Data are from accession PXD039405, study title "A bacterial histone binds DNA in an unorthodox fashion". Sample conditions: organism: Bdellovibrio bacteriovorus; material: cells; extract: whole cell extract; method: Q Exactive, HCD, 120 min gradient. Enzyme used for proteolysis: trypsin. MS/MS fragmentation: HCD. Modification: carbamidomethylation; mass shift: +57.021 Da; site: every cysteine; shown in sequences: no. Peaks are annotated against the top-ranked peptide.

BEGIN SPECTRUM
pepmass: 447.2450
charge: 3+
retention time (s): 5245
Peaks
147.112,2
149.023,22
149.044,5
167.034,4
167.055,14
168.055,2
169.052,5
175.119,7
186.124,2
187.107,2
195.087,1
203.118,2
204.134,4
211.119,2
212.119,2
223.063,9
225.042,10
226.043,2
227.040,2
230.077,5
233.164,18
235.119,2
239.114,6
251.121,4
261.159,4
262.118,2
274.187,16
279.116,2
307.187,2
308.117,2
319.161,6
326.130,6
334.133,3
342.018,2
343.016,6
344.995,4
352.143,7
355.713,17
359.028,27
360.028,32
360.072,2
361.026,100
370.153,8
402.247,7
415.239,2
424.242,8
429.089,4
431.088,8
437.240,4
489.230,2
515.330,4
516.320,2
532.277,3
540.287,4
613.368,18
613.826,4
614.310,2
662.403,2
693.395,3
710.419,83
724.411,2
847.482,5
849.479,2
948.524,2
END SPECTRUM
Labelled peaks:
175.119: y1
233.164: a2
261.159: b2
274.187: y2
307.187: y5++
352.143: internal MTH-H2O
355.713: y6++
370.153: internal MTH
415.239: y7-H2O++
424.242: y7++
437.240: internal PPLE
540.287: y9++
613.368: y5
613.826: y10++
693.395: y6-NH3
710.419: y6
847.482: y7
948.524: y8
Peptide: LFMTHPPLEVR
Conf.: high, 99%
Theoretical neutral mass: 1338.7118 Da
Intensity explained: 39%
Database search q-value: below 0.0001
From protein: Protease HtpX homolog (htpX, A0A150WFF2)
Protein positions: 280-290